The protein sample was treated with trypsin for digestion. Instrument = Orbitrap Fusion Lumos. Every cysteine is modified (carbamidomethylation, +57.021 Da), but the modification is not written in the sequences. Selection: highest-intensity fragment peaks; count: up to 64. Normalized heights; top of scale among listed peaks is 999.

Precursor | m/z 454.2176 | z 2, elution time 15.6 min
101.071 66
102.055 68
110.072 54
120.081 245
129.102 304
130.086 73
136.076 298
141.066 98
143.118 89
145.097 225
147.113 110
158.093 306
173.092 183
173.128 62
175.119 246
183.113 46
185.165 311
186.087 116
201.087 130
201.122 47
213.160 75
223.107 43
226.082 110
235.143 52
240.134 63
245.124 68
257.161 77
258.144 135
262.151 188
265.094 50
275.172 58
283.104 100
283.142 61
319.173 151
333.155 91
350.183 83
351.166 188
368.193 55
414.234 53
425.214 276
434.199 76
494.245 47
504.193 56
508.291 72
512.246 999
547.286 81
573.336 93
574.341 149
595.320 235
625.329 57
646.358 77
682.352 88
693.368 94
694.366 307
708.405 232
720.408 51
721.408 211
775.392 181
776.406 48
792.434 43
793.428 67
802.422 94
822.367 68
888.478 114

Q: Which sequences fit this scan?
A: (pyro)-QNGLSYSR
Confidence in the match: 0.99
Alternatives: none found

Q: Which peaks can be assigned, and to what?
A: 101.07 = Imm-Q | 136.08 = Imm-Y | 158.09 = y_1-NH3 | 175.12 = y_1 | 226.08 = b_2 | 240.13 = GLS-H2O internal | 245.12 = y_2-NH3 | 258.14 = GLS internal | 262.15 = y_2 | 265.09 = b_3-H2O | 283.10 = b_3 | 425.21 = y_3 | 512.25 = y_4 | 625.33 = y_5 | 682.35 = y_6
Probably mixed in: TADGKIEVLDGSR (3+), giving 173.09 = b_2 | 319.17 = y_3 | 434.20 = y_4 | 547.29 = y_5 | 775.39 = y_7 | 888.48 = y_8